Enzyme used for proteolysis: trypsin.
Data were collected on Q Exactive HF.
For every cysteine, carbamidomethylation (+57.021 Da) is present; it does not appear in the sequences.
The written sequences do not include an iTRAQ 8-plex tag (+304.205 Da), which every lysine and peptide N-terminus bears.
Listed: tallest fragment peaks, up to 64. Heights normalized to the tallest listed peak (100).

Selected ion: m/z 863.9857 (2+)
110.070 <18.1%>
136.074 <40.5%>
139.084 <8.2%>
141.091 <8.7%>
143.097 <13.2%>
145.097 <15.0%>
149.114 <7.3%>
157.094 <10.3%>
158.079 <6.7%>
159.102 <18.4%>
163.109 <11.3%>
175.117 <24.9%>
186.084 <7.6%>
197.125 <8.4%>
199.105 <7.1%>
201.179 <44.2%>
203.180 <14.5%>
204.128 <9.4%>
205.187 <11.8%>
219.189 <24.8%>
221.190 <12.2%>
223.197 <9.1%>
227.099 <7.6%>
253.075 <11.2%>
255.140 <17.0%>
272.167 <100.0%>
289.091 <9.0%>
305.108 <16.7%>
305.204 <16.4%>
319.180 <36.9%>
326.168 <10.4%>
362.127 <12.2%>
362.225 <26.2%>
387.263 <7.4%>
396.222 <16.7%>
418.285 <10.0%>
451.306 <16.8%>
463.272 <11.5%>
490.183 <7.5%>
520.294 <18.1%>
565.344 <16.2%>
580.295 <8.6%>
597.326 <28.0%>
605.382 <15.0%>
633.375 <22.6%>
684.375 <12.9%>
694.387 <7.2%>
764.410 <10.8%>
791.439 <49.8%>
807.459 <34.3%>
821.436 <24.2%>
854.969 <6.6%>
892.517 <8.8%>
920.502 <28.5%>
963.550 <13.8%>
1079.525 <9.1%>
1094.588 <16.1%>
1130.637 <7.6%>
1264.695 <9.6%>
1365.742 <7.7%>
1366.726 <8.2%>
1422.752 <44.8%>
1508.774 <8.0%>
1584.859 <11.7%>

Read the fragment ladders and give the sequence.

Precursor (2+) at m/z 863.9857: neutral mass 1725.957 Da.

The y series goes from the C-terminus, and its starting value is water plus a proton (19.018):
y1 175.117: +156.099 = R
y2 272.167: +97.050 = P
y ion 597.326: +325.159 = a gap, left open
y ion 807.459: +210.133 = a gap that could be L/I + P
y ion 963.550: +156.091 = a gap that could be R, or G + V
y ion 1094.588: +131.038 = M
y ion 1264.695: +170.107 = a gap that could be A + V, or G + L/I
y ion 1365.742: +101.047 = T
Going from the last y ion to the whole peptide (MH+): 361.22 = G with the terminal +304.21

b series, N-terminal end first, starting from the mass of a proton (1.007):
b1 362.225: +361.218 = G with the terminal +304.21
b2 463.272: +101.047 = T
b3 520.294: +57.022 = G
b4 633.375: +113.081 = L/I
b5 764.410: +131.035 = M
b6 821.436: +57.026 = G
b7 920.502: +99.066 = V
b9 1130.637: +210.135 = a gap that could be L/I + P

These singly charged ions give only part of the sequence: GTGLMGV<210.135><325.159>PR. L is written for L/I.

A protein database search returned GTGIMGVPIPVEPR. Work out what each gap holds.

210.135 = PI (calculated 210.137)
325.159 = PVE (calculated 325.164)
Whole peptide: calculated 1725.975 Da, measured 1725.957.

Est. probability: 90%
Peak assignments: {"175.117": "y(1)", "272.167": "y(2)", "597.326": "y(5)", "807.459": "y(7)", "963.550": "y(9)", "1094.588": "y(10)", "1264.695": "y(12)", "1365.742": "y(13)", "362.225": "b(1)", "463.272": "b(2)", "520.294": "b(3)", "633.375": "b(4)", "764.410": "b(5)", "821.436": "b(6)", "920.502": "b(7)", "1130.637": "b(9)", "255.140": "y(2)-NH3", "580.295": "y(5)-NH3", "605.382": "a(4)", "854.969": "precursor-H2O^2+", "326.168": "internal PVE"}